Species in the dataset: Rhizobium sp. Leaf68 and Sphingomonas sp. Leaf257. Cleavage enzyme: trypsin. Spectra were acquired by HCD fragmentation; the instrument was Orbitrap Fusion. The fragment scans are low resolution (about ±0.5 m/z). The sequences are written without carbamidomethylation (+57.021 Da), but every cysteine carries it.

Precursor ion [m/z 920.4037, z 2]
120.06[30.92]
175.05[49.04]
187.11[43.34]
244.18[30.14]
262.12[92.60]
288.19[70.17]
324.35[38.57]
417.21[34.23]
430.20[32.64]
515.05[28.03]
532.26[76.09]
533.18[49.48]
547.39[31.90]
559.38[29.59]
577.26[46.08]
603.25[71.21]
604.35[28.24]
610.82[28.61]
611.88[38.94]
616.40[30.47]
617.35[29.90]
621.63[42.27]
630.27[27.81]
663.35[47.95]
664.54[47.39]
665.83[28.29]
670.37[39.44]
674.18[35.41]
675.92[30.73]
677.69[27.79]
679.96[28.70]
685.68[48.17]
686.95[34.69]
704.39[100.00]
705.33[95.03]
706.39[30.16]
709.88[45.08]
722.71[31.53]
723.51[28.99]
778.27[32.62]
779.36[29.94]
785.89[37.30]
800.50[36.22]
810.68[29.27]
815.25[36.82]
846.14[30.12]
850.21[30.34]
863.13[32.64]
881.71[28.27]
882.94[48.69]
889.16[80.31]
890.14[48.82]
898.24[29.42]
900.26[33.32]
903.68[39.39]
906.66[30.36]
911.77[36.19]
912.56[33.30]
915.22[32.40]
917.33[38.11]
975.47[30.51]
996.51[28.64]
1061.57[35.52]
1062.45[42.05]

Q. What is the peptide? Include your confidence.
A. ADENFDSSGNVTADELR
Match probability: 0.99
Alternatives: none

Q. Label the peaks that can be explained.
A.
120.06: imm F
175.05: y1
187.11: b2
288.19: y2
417.21: y3
430.20: b4
532.26: y4
577.26: b5
603.25: y5
604.35: y5 iso1
704.39: y6
911.77: parent-H2O++
917.33: y8
1061.57: y10

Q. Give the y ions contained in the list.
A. y1, y2, y3, y4, y5, y6, y8 and y10.

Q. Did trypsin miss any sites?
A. It has none.